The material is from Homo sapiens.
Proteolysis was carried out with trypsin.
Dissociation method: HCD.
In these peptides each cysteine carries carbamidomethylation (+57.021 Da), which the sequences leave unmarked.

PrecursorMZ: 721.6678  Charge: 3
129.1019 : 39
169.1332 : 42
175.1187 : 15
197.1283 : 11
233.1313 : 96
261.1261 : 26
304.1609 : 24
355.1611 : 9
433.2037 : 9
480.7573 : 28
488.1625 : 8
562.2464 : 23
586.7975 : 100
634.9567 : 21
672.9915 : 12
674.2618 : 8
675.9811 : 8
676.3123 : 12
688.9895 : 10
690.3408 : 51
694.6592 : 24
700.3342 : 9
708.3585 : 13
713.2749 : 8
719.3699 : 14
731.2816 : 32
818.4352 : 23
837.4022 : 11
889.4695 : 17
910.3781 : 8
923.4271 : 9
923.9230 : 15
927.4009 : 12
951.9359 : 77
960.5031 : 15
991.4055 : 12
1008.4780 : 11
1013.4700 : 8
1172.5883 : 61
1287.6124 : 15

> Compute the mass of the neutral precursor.
2161.982 Da, where the mass equals 3 times (m/z − 1.00728).

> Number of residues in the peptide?
Peptide length = 19 residues.

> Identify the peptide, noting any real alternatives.
M(ox)LGGDEEKDPDAAKKEEER
ID confidence: 0.99

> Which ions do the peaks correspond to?
y1 = 175.1187; b2-CH4SO = 197.1283; a2 = 233.1313; b2 = 261.1261; y2 = 304.1609; int. PDAA = 355.1611; y3 = 433.2037; y8 2+ = 480.7573; y4 = 562.2464; y10 2+ = 586.7975; y17 3+ = 634.9567; y5 = 690.3408; parent-CH4SO 3+ = 700.3342; y12 2+ = 708.3585; y6 = 818.4352; y14 2+ = 837.4022; y7 = 889.4695; y16 2+ = 923.4271; y16 2+ isotope = 923.9230; b9-CH4SO = 927.4009; y17 2+ = 951.9359; y8 = 960.5031; b9 = 991.4055; y18 2+ = 1008.4780; y10 = 1172.5883; y11 = 1287.6124